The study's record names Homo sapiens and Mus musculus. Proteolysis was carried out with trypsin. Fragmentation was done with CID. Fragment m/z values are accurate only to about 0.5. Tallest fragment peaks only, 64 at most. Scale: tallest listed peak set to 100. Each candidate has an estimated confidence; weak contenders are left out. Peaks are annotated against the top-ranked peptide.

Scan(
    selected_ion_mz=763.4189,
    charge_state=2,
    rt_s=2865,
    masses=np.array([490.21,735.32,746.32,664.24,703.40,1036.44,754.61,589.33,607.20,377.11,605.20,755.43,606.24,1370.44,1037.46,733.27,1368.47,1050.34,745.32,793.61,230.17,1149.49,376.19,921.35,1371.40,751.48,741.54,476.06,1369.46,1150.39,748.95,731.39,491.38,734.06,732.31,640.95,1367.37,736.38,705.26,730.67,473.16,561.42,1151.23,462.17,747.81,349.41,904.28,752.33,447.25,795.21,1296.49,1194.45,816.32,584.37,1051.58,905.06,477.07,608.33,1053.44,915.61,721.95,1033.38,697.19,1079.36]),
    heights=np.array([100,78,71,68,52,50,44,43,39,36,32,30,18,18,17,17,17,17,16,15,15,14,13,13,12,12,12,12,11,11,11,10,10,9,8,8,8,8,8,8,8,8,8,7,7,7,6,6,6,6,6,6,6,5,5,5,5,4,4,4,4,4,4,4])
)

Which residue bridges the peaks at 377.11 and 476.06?
The residue mass of valine (V) is 99.07, which matches the gap of 98.95.

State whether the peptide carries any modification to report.
Yes; a TMT 6/10/11-plex tag on the N-terminus and a TMT 6/10/11-plex tag on K9.

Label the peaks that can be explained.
[(376.19, "y1 +K[TMT6plex]"), (490.21, "y2 +N"), (1050.34, "y7"), (1149.49, "y8 +V"), (377.11, "b1 +[TMT6plex]-F"), (476.06, "b2 +V"), (733.27, "b4 +EQ"), (1036.44, "b7 +STD"), (473.16, "y2-NH3"), (1033.38, "y7-NH3"), (705.26, "a4"), (605.20, "y3 or b3"), (921.35, "y6 or b6"), (754.61, "precursor-H2O++"), (477.07, "b2 13C"), (491.38, "y2 13C"), (1037.46, "b7 13C")]

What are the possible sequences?
1. [TMT6plex]-FVEQSTDNK[TMT6plex] - 99%